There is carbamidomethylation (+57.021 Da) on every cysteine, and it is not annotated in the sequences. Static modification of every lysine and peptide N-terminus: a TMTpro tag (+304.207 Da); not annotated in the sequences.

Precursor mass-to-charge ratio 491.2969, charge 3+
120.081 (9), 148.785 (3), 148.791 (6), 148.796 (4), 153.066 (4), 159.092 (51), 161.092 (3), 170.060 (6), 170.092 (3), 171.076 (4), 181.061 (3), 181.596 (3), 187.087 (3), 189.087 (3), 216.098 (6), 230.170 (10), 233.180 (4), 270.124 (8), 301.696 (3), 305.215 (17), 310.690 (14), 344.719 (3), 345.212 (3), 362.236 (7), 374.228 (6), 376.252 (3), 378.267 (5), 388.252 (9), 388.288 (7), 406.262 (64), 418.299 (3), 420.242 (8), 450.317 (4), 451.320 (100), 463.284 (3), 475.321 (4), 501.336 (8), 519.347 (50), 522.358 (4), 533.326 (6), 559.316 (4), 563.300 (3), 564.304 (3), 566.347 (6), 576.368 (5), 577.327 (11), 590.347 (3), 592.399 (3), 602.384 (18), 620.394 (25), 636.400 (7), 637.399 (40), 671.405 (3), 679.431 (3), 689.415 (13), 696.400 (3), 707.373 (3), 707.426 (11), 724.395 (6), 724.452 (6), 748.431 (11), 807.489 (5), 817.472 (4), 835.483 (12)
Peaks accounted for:
- 451.320: y1
- 637.399: y2
- 406.262: b1
- 519.347: b2
- 620.394: b3
- 707.426: b4
- 835.483: b5
- 310.690: y2-NH3^2
- 748.431: y3-NH3
- 501.336: b2-H2O
- 602.384: b3-H2O
- 689.415: b4-H2O
- 817.472: b5-H2O
- 378.267: a1
- 592.399: a3
- 679.431: a4
- 807.489: a5
- 161.092: TS-CO internal
- 171.076: TS-H2O internal
- 189.087: TS internal
- 216.098: SQ internal
- 159.092: immonium W
- 305.215: cleaved tag
Proposed sequence: TITSQWK, firm, 98%
Modifications: only the fixed ones
Molecular formula: C55[13C]14H112N12[15N]4O18
Error: -0.2 ppm
Share of listed intensity explained: 70%
Bonds covered: 6 of 6
Measured neutral mass: 1470.869 Da

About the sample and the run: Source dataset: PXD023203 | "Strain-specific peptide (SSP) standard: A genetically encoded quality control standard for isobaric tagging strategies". The sample under study is from Mus musculus. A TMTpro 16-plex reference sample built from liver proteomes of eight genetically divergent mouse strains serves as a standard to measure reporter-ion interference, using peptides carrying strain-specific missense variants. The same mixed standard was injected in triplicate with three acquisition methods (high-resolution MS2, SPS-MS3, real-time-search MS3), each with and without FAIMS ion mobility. Experimental condition: material: liver; mixed channels: liver from 8 mouse strains (129S1/SvImJ, A/J, C57BL/6J, CAST/EiJ, NOD/ShiLtJ, NZO/HlLtJ, PWK/PhJ, WSB/EiJ). Proteins were cut into peptides with trypsin. Fragmentation was carried out by HCD, with Orbitrap Eclipse as the instrument.